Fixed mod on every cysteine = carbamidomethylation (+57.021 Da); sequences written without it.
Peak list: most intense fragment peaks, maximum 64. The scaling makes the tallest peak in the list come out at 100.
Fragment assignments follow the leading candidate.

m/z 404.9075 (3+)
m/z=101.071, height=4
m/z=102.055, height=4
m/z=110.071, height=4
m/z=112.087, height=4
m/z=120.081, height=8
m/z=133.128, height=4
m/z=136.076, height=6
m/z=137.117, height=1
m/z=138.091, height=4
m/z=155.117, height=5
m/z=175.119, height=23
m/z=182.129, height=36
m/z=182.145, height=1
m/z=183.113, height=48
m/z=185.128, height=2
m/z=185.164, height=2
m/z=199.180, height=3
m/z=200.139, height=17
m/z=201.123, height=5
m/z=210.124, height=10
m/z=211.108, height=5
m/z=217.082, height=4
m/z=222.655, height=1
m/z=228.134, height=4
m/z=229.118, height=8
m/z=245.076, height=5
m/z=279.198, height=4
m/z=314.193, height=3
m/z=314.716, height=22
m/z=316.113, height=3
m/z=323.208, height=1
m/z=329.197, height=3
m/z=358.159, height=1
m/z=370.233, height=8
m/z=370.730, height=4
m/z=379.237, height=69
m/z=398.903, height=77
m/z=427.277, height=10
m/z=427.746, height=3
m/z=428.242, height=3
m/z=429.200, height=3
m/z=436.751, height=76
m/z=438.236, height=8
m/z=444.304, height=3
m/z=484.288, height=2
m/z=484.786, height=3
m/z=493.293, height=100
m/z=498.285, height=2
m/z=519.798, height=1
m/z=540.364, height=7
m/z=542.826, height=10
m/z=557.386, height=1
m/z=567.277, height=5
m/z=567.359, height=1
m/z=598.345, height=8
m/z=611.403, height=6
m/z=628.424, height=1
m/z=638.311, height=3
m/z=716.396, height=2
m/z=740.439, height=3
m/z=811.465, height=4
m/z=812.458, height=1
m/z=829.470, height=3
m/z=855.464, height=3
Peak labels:
175.12	y1 +R
444.30	y3 +LR
222.66	y3++
557.39	y4 +L
279.20	y4++
628.42	y5 +A
314.72	y5++
379.24	y6++ +E
436.75	y7++ +D
493.29	y8++ +L
329.20	y8+++
542.83	y9++ +V
228.13	b2 +QV
519.80	b9++
314.19	y2-NH3
427.28	y3-NH3
540.36	y4-NH3
611.40	y5-NH3
740.44	y6-NH3
370.23	y6-H2O++
855.46	y7-NH3
427.75	y7-H2O++
428.24	y7-NH3++
484.29	y8-H2O++
210.12	b2-H2O
211.11	b2-NH3
323.21	b3-H2O
438.24	b4-H2O
567.28	b5-H2O
638.31	b6-H2O
101.07	a1
200.14	a2
398.90	p-H2O+++
185.13	int. AL
201.12	int. LD-CO
217.08	int. DE-CO
229.12	int. LD
245.08	int. DE
316.11	int. DEA
358.16	int. LDE
429.20	int. LDEA
102.06	immonium E
112.09	immonium R-NH3
Top hit: QVLDEALLRR
How sure: 99%
Modified residues: none
Formula: C52H93N17O16
Bond coverage: 8 of 9
Neutral mass: 1211.701 Da
Order not shown by the fragments: L8-R9

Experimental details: The sample was taken from Homo sapiens. Sample conditions: extract: whole proteome; method: triplex SILAC (light/medium/heavy), basic reversed-phase fractionation, Q Exactive; silac mix: light DMSO, medium lenalidomide 1 uM, heavy lenalidomide 10 uM; fraction: 02. Proteolysis was carried out with trypsin. Precursors were fragmented using HCD.